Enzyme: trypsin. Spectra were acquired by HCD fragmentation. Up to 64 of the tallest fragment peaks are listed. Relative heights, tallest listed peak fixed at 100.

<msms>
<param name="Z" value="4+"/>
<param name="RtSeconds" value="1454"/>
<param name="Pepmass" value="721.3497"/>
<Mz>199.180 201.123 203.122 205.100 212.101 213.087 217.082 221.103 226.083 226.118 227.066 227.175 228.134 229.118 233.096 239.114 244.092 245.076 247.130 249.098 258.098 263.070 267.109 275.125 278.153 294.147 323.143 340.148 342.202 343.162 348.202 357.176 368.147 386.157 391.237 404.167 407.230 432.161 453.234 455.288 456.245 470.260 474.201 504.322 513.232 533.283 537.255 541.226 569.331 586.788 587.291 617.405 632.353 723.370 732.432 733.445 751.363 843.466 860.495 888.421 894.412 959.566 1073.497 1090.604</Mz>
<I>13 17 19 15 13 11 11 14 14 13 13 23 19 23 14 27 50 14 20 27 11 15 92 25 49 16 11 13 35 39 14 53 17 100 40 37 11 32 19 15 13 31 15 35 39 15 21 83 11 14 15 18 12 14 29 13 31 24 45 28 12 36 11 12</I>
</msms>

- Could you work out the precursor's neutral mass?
  Neutral mass = 4 × (m/z − 1.00728) = 2881.370 Da.

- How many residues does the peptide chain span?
  Number of residues: 24.

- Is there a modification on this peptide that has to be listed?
  Yes, list oxidation on M11.

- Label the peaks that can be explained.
  278.153 y2, 391.237 y3, 504.322 y4, 617.405 y5, 732.432 y6, 860.495 y7, 959.566 y8, 1090.604 y9, 267.109 b2, 404.167 b3, 541.226 b4, 751.363 b6, 888.421 b7, 1073.497 b9, 537.255 b9++, 586.788 b10++, 843.466 y7-NH3, 249.098 b2-H2O, 386.157 b3-H2O, 239.114 a2, 513.232 a4, 723.370 a6, 199.180 internal IL-CO, 201.123 internal DI-CO, 205.100 internal TM-CO, 217.082 internal DE-CO, 227.066 internal DE-H2O, 227.175 internal IL, 228.134 internal QV, 229.118 internal DI, 233.096 internal TM, 244.092 internal QD, 245.076 internal DE, 247.130 internal HH-CO, 263.070 internal M[+15.9949]D, 275.125 internal HH, 323.143 internal HGQ, 342.202 internal DIL, 343.162 internal VQD, 348.202 internal HPL, 357.176 internal QDI, 455.288 internal DILL, 456.245 internal VQDI, 470.260 internal QDIL, 474.201 internal MVQD, 533.283 internal PLHGQ, 632.353 internal PLHGQV, 587.291 b10++ M+1

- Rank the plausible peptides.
  HEHHPLHGQVM[+15.9949]DEQTMVQDILLMK
Match probability: 0.85
Could also be: HEHHPLHGQVMDEQTM[+15.9949]VQDILLMK (0.15)